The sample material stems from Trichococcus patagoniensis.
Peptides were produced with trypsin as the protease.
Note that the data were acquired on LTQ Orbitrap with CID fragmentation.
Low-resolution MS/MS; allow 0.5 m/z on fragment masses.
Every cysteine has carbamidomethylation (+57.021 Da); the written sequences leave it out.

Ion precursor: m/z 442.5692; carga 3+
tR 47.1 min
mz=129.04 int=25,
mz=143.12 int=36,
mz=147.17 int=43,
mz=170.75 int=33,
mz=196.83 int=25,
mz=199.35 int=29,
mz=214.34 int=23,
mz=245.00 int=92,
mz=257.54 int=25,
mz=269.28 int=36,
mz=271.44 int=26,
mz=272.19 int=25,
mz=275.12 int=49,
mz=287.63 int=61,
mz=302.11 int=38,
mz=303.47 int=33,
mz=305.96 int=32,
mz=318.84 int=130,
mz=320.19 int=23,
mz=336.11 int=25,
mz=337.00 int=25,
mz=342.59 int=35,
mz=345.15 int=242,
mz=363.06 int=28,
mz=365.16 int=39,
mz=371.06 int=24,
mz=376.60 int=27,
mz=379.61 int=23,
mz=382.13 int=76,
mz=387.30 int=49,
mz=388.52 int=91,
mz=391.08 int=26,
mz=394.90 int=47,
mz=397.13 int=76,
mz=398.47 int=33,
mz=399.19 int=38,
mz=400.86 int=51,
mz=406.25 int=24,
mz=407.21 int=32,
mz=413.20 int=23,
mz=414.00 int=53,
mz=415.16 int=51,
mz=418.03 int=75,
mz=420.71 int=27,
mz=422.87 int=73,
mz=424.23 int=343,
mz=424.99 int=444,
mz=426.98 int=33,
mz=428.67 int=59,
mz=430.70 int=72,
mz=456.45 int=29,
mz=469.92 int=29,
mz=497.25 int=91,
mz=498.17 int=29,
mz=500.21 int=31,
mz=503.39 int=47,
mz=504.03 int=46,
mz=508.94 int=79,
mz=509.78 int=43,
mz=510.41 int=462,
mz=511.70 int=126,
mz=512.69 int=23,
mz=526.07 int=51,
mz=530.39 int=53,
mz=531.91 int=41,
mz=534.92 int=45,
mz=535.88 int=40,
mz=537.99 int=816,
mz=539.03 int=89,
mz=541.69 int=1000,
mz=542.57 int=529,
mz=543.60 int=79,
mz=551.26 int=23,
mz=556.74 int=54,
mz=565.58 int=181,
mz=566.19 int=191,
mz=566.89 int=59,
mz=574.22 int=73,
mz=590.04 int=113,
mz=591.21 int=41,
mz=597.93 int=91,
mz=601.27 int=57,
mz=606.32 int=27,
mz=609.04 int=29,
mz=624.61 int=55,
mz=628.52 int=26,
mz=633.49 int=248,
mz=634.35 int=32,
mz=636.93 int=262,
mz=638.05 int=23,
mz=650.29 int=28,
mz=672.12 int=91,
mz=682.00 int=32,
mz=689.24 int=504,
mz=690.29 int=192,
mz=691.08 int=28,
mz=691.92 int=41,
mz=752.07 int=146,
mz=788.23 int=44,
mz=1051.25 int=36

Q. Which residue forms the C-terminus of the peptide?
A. The residue is lysine (K).

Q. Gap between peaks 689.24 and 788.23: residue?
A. The gap amounts to 98.99; the matching residue is valine (V) at residue mass 99.07.

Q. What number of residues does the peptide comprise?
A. 11 amino acid residues.

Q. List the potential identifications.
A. IGYGFVDWLQK, 99%

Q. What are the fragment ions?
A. 305.96 a(3), 318.84 b(6)^2+, 345.15 y(5)^2+, 391.08 b(4), 497.25 y(8)^2+, 537.99 b(5), 539.03 b(5) isotope, 574.22 y(4), 590.04 b(10)^2+, 597.93 y(10)-18^2+ or y(10)-17^2+, 636.93 b(6), 638.05 b(6) isotope, 672.12 y(5)-17, 689.24 y(5), 690.29 y(5) isotope, 752.07 b(7), 788.23 y(6), 1051.25 b(9)

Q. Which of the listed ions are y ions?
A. y4, y5, y6 and y8.